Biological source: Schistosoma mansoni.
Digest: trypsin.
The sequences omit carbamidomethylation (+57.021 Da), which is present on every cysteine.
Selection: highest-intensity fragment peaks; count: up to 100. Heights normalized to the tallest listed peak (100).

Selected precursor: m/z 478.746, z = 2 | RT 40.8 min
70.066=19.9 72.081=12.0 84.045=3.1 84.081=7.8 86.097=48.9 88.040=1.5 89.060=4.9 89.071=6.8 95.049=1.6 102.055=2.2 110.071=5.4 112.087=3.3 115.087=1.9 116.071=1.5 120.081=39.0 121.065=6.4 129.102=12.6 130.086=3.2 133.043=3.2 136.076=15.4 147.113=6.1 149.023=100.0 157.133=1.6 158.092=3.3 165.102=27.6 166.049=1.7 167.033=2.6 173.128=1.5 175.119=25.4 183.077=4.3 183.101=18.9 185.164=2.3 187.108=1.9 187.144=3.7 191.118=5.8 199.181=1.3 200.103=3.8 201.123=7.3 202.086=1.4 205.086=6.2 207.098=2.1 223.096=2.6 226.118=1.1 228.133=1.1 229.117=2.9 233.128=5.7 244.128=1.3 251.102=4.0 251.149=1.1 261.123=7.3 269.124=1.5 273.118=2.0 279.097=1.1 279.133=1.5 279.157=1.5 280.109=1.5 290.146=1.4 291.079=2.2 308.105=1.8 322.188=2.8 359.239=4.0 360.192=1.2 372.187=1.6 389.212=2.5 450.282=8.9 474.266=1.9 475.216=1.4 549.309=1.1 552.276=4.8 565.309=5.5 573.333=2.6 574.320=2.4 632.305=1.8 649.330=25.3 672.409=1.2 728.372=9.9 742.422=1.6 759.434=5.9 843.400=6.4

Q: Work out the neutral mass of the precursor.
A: 955.477 Da, obtained as 2 × (m/z − 1.00728).

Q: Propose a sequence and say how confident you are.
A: LDYDKFR
Match probability: 0.99

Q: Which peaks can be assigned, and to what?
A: 175.119 y1, 322.188 y2, 450.282 y3, 565.309 y4, 728.372 y5, 843.400 y6, 229.117 b2, 158.092 y1-17, 201.123 a2, 84.081 Imm-K-17, 86.097 Imm-L/I, 88.040 Imm-D, 112.087 Imm-R-17, 120.081 Imm-F, 136.076 Imm-Y

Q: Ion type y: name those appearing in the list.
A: y1, y2, y3, y4, y5 and y6.

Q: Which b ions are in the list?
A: b2.

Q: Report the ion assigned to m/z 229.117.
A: m/z 229.117 is identified as b2, representing the first 2 residues (LD), charge 1+.

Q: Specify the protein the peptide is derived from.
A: Putative endophilin B1 (A0A3Q0KS21), residues 171 to 177.